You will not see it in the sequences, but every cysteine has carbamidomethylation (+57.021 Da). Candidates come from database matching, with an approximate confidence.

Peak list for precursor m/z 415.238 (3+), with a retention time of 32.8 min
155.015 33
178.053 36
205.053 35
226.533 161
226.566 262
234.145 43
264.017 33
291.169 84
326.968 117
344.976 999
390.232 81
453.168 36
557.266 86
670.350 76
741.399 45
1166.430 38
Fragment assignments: 234.15 y2, 291.17 y3, 390.23 y4, 557.27 b5, 670.35 b6, 741.40 b7
Putative peptide: AREEALALVGSK 0.99
PTMs: none
Chemical formula: C53H94N16O18
Share of listed intensity explained: 19%
Protein: PmbA protein (SAMN02745226_00398, A0A1M7S0E7)
Position in protein: 204-215
Neutral mass: 1242.692 Da
Order not fixed by the main ion series: A1-A5, S11-K12

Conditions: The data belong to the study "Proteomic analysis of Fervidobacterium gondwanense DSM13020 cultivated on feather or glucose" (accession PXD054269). Sample from Fervidobacterium gondwanense DSM 13020. The study asks which enzymes thermophilic Fervidobacterium strains use to degrade feather keratin, comparing cells grown on chicken feather or glucose as sole carbon source. This dataset covers the non-keratinolytic strain F. gondwanense DSM 13020, used as a negative control, with both cellular proteome and exoproteome analysed by label-free shotgun proteomics. Conditions of this sample: strain: DSM 13020; genome: CP126501. The protein sample was treated with trypsin for digestion. What were the spectra measured on? Orbitrap Exploris 480.